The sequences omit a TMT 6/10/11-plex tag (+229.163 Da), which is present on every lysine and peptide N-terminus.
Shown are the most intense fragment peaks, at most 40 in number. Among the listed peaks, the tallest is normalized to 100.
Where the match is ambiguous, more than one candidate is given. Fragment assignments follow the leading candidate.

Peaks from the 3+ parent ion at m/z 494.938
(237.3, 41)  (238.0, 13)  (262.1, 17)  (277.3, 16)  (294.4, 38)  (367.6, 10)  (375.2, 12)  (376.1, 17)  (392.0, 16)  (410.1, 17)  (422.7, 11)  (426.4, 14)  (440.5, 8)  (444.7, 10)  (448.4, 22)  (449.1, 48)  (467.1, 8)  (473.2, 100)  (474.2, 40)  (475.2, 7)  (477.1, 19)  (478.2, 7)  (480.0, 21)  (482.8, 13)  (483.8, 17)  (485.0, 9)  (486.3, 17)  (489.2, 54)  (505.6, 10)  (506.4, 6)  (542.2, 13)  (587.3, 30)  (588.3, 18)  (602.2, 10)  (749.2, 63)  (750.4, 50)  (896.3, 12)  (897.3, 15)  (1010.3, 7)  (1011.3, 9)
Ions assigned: 376.1 y1, 473.2 y2, 237.3 y2(2+), 587.3 y3, 294.4 y3(2+), 367.6 y4(2+), 602.2 b3, 749.2 b4, 375.2 b4(2+), 896.3 b5, 449.1 b5(2+), 1010.3 b6, 505.6 b6(2+), 489.2 prec-18(3+), 474.2 y2 iso1
Candidates:
- EENFFNPK, probability 0.99
Elemental formula: C63[13C]8H105N13[15N]2O19
Share of listed intensity explained: 57%
Cleavages seen: 5 of 7
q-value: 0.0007
Measured neutral mass: 1481.792 Da
Residues whose order the peaks leave open: E1-N3

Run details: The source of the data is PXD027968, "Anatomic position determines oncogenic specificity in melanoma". Source organism: Homo sapiens. Sample conditions: strain: WM3918; material: melanoma cells; genotype: CRKL overexpression; extract: anti-V5 immunoprecipitation; multiplexed groups: V5-tagged CRKL bait (6 replicates) and untagged CRKL control (5 replicates). The proteins had been digested by trypsin. Fragmentation: CID; instrument: Orbitrap Fusion Lumos. The fragment scans are low resolution (about ±0.5 m/z).